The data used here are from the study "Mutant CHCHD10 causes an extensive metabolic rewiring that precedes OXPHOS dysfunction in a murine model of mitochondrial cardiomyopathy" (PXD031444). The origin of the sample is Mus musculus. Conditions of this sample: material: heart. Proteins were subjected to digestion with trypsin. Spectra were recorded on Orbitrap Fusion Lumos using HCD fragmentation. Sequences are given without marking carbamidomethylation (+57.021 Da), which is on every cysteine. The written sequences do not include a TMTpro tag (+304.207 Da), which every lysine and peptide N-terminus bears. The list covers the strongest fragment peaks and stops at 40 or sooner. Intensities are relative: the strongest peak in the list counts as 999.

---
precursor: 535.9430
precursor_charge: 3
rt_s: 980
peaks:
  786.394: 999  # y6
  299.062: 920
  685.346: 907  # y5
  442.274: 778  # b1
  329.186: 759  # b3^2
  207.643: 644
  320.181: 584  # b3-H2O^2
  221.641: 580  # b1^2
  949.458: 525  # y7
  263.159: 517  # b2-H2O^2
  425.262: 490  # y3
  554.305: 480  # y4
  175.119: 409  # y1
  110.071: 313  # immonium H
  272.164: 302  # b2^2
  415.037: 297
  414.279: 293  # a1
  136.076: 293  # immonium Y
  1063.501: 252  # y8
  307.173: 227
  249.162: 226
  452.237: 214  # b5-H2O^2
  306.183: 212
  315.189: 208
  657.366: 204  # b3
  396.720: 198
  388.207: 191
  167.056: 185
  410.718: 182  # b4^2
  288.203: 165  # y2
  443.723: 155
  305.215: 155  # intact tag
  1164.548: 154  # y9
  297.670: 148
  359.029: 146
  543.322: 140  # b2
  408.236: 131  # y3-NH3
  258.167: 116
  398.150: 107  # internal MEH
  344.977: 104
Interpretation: HTNYTMEHIR (0.50); HTNYTMEHLR (0.50)